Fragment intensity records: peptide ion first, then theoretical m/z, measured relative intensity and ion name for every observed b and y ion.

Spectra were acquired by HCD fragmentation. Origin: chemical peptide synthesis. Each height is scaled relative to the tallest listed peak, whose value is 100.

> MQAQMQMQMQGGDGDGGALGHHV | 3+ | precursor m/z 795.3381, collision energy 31
255.145	27 [y2]
260.106	100 [b2]
331.143	31 [b3]
392.204	14 [y3]
449.226	26 [y4]
459.202	18 [b4]
562.310	18 [y5]
590.242	32 [b5]
633.347	8 [y6]
718.301	12 [b6]
747.390	49 [y8]
849.342	15 [b7]
862.417	8 [y9]
919.438	29 [y10]
977.400	15 [b8]
1034.465	13 [y11]
1091.486	12 [y12]
1148.508	73 [y13]
1407.607	17 [y15]

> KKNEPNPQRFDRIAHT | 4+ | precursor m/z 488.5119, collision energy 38
120.066	70 [y1]
129.102	100 [b2++]
257.124	11 [y2]
257.197	7 [b2]
299.171	4 [b5++]
299.177	4 [y5++]
328.162	4 [y3]
371.240	2 [b3]
414.223	5 [y10+++]
452.234	3 [b11+++]
452.237	3 [y11+++]
468.749	1 [b8++]
484.588	8 [y12+++]
500.283	7 [b4]
504.267	3 [b12+++]
508.275	2 [y8++]
541.962	2 [b13+++]
565.641	4 [b14+++]
572.305	2 [y9++]
597.347	11 [y5]
608.315	8 [y15+++]
611.327	5 [b15+++]
620.831	45 [y10++]
677.847	15 [b11++]
677.852	15 [y11++]
712.374	4 [y6]
726.379	79 [y12++]
790.900	9 [y13++]
847.922	24 [y14++]
859.442	2 [y7]

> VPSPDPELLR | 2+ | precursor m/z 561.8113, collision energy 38
175.119	15 [y1]
197.128	24 [b2]
284.160	13 [b3]
288.203	3 [y2]
314.195	14 [y5++]
371.708	3 [y6++]
401.287	4 [y3]
420.235	51 [y7++]
463.751	13 [y8++]
496.240	5 [b5]
512.277	34 [y9++]
627.382	100 [y5]
742.409	15 [y6]
839.462	62 [y7]
926.494	40 [y8]
1023.547	11 [y9]

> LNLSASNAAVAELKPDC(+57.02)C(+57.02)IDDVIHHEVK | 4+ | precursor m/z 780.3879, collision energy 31
147.113	8 [y1]
228.134	100 [b2]
246.181	8 [y2]
341.218	12 [b3]
375.224	3 [y3]
428.250	3 [b4]
431.251	2 [y7++]
488.764	4 [y8++]
512.283	10 [y4]
649.342	8 [y5]
759.705	2 [y19+++]
762.426	7 [y6]
762.850	4 [y12++]
771.400	6 [b8]
783.384	5 [y20+++]
807.063	4 [y21+++]
845.077	3 [y22+++]
861.494	5 [y7]
868.890	15 [y14++]
874.088	8 [y23+++]
897.767	7 [y24+++]
915.443	2 [b25+++]
926.778	12 [y25+++]
932.938	9 [y15++]
964.472	4 [y26+++]
976.521	5 [y8]
989.480	9 [y16++]
1054.001	9 [y17++]
1089.520	29 [y18++]
1139.054	21 [y19++]
1174.572	19 [y20++]
1210.091	6 [y21++]
1267.112	3 [y22++]
1310.628	5 [y23++]
1736.773	8 [y14]

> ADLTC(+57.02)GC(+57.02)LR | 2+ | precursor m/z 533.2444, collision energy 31
175.119	7 [y1]
187.071	12 [b2]
288.203	3 [y2]
300.155	11 [b3]
333.147	8 [y5++]
383.670	11 [y6++]
401.203	9 [b4]
440.212	4 [y7++]
448.234	4 [y3]
497.726	1 [y8++]
505.255	47 [y4]
561.234	1 [b5]
665.286	100 [y5]
766.333	92 [y6]
879.418	17 [y7]
994.444	4 [y8]

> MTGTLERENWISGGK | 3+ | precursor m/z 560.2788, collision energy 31
131.081	1 [y3++]
147.113	10 [y1]
204.134	6 [y2]
233.095	13 [b2]
261.156	11 [y3]
348.188	23 [y4]
461.272	6 [y5]
523.773	3 [y9++]
588.294	7 [y10++]
644.836	12 [y11++]
647.351	3 [y6]
695.360	8 [y12++]
723.870	100 [y13++]
761.394	2 [y7]
774.394	75 [y14++]
890.437	2 [y8]
1175.580	1 [y10]